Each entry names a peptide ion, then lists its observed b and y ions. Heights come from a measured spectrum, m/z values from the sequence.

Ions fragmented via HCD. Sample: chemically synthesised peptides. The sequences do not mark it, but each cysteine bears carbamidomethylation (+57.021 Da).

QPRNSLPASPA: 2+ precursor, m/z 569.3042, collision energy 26
187.1077	999	y2
274.1397	180	y3
348.6930	20	b6++
397.2194	30	b7++
432.7379	40	b8++
442.2296	190	y5
476.2540	60	b9++
696.3787	340	b6
864.4686	180	b8
951.5007	839	b9

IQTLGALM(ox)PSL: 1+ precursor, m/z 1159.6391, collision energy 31
219.1339	70	y2
242.1499	609	b2
316.1867	999	y3
343.1976	480	b3
456.2816	310	b4
463.2221	589	y4
513.3031	60	b5
576.3062	40	y5
584.3402	420	b6
697.4243	330	b7
704.3647	70	y7
817.4488	50	y8
844.4597	200	b8
918.4965	30	y9

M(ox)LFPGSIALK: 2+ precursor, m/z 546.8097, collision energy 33
147.1128	80	y1
260.1969	40	y2
261.1267	440	b2
331.2340	100	y3
343.2158	100	y7++
408.1952	370	b3
416.7500	20	y8++
444.3181	30	y4
531.3501	20	y5
588.3715	80	y6
685.4243	999	y7
832.4927	400	y8
945.5768	40	y9

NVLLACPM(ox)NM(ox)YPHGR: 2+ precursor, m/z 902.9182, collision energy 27
214.1186	470	b2
327.2027	739	b3
440.2867	440	b4
466.2521	310	y4
511.3239	300	b5
567.7446	150	y9++
629.3154	90	y5
671.3545	110	b6
683.2785	110	y11++
739.8205	110	y12++
796.3625	400	y13++
1134.4819	999	y9
1294.5126	639	y10
1365.5497	599	y11

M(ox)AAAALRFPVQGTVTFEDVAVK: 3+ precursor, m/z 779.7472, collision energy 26
147.1128	89	y1
219.0798	607	b2
246.1812	63	y2
290.1169	392	b3
317.2183	51	y3
361.1540	164	b4
416.2867	76	y4
424.7260	101	b8++
432.1911	89	b5
473.2524	51	b9++
522.7866	126	b10++
531.3137	63	y5
545.2752	13	b6
586.8159	114	b11++
615.3266	114	b12++
647.3379	25	y12++
660.3563	101	y6
665.8505	101	b13++
701.3763	89	b7
715.3846	51	b14++
745.3985	63	y14++
765.9085	25	b15++
807.4247	177	y7
848.4447	152	b8
896.9832	152	y16++
908.4724	468	y8
953.5253	417	y17++
989.0438	569	y18++
1007.5408	139	y9
1024.5624	999	y19++
1044.5659	190	b10
1046.5303	76	b20++
1060.0809	797	y20++
1095.5995	202	y21++
1108.5885	63	y10
1165.6100	253	y11
1172.6245	63	b11
1293.6685	89	y12

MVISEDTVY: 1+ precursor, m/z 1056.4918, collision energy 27
231.1162	939	b2
344.2002	549	b3
431.2323	270	b4
560.2748	320	b5
675.3018	519	b6
776.3495	999	b7
875.4179	360	b8

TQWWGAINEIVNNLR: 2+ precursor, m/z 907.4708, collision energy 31
175.1190	90	y1
230.1135	999	b2
288.2030	40	y2
402.2459	60	y3
416.1928	400	b3
516.2889	200	y4
602.2722	50	b4
615.3573	230	y5
659.2936	20	b5
699.8781	20	y12++
728.4413	190	y6
730.3307	40	b6
792.9177	20	y13++
843.4148	10	b7
857.4839	120	y7
971.5269	509	y8
1084.6110	320	y9
1155.6481	180	y10
1212.6696	869	y11
1398.7488	370	y12
1584.8281	120	y13

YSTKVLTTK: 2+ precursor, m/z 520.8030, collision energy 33
147.1128	609	y1
248.1605	400	y2
251.1026	320	b2
345.2314	100	y6++
349.2082	410	y3
395.7553	420	y7++
439.2713	999	y8++
462.2922	460	y4
480.2453	90	b4
561.3607	749	y5
579.3137	210	b5
689.4556	500	y6
692.3978	170	b6
790.5033	839	y7
793.4454	90	b7
877.5353	749	y8
894.4931	60	b8

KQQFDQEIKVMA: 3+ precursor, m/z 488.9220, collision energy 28
221.0954	196	y2
257.1608	163	b2
281.1751	54	y5++
320.1638	43	y3
324.1610	196	b5++
385.2194	456	b3
388.1903	54	b6++
409.7257	43	y7++
448.2588	434	y4
452.7116	65	b7++
467.2391	65	y8++
532.2878	250	b4
561.3429	586	y5
573.3011	130	b9++
622.8353	999	b10++
647.3148	575	b5
688.3556	174	b11++
690.3855	402	y6
775.3734	239	b6
818.4440	76	y7
904.4159	217	b7
1017.5000	369	b8

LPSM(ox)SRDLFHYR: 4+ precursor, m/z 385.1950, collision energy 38
175.1190	999	y1
211.1441	45	b2
238.1242	295	y3++
311.6584	91	y4++
336.1788	45	y7+++
338.1823	749	y2
365.1894	45	y8+++
368.2005	23	y5++
402.1895	23	b7++
443.2119	45	y10+++
475.2412	795	y3
503.7645	136	y7++
532.2657	23	b9++
547.2805	431	y8++
620.7982	45	y9++
622.3096	454	y4
664.3142	136	y10++
735.3937	363	y5
803.3716	45	b7
850.4206	272	y6
1063.5240	45	b9

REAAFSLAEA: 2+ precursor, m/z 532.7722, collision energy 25
219.0975	220	y2
290.1347	130	y3
331.6665	40	b6++
388.2085	350	b7++
403.2187	30	y4
423.7271	689	b8++
428.2252	40	b4
488.2484	180	b9++
490.2508	30	y5
575.2936	130	b5
662.3256	300	b6
775.4097	809	b7
846.4468	999	b8
975.4894	50	b9

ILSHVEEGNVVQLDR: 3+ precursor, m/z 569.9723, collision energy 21
175.1190	40	y1
227.1754	30	b2
266.1479	60	y4++
290.1459	60	y2
315.6821	220	y5++
365.2163	50	y6++
403.2299	190	y3
404.7136	10	b7++
422.2378	10	y7++
433.2243	10	b8++
490.2458	330	b9++
515.2698	20	y9++
531.2885	999	y4
539.7800	490	b10++
550.3348	20	b5
589.3142	120	b11++
629.3253	30	y11++
630.3569	739	y5
653.3435	30	b12++
679.3774	30	b6
729.4254	70	y6
797.9128	30	y14++
808.4199	30	b7
843.4683	10	y7
865.4414	50	b8
979.4843	390	b9
1078.5527	280	b10
1177.6212	30	b11

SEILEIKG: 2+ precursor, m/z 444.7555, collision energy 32
204.1343	659	y2
217.0819	999	b2
280.1761	30	y5++
317.2183	390	y3
330.1660	160	b3
336.7182	20	y6++
443.2500	30	b4
446.2609	240	y4
559.3450	509	y5
672.4291	360	y6
801.4716	30	y7